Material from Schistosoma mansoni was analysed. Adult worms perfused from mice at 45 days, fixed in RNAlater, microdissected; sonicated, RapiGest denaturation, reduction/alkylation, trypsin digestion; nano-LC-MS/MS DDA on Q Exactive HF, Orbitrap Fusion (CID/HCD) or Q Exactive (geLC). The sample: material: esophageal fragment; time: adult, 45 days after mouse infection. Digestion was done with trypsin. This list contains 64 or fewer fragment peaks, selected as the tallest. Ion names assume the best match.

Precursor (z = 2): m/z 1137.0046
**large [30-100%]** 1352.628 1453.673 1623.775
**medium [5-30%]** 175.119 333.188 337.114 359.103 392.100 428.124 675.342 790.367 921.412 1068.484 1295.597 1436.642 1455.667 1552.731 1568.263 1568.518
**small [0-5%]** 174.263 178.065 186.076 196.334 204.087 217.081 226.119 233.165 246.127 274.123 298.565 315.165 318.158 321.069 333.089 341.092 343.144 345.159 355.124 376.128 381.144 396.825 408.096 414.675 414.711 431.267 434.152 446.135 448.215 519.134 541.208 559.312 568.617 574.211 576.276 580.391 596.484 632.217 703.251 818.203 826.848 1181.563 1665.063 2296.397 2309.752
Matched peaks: y1 +R (175.119); y3 +AS (333.188); y4 +D (448.215); y5 +Q (576.276); y6 +V (675.342); y7 +D (790.367); y8 +M (921.412); y9 +F (1068.484); y10 +L (1181.563); y11 +N (1295.597); y12 +G (1352.628); y13 +T (1453.673); y14 +V (1552.731); y15 +A (1623.775); b2 +ES (217.081); y13-NH3 (1436.642); b3-H2O (359.103); b4-H2O (519.134); b5-H2O (632.217); b6-H2O (703.251); int(C(cam)I-CO) (246.127); int(C(cam)I) (274.123); int(C(cam)C(cam)) (321.069); int(C(cam)IA) (345.159); int(C(cam)C(cam)I) (434.152)
Interpretation: ESC(cam)C(cam)IAVTGNLFMDVQDASR
Confidence in the match: high
Other contenders: none in contention
Modified residues: carbamidomethylation on C3 and carbamidomethylation on C4; Chemical formula: C92H149N27O34S3; Error: +1.1 ppm; Share of listed intensity explained: 72%; Bond coverage: 15 of 19; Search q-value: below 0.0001; Stretches of unproven order: E1-S2, C3-I5, A18-S19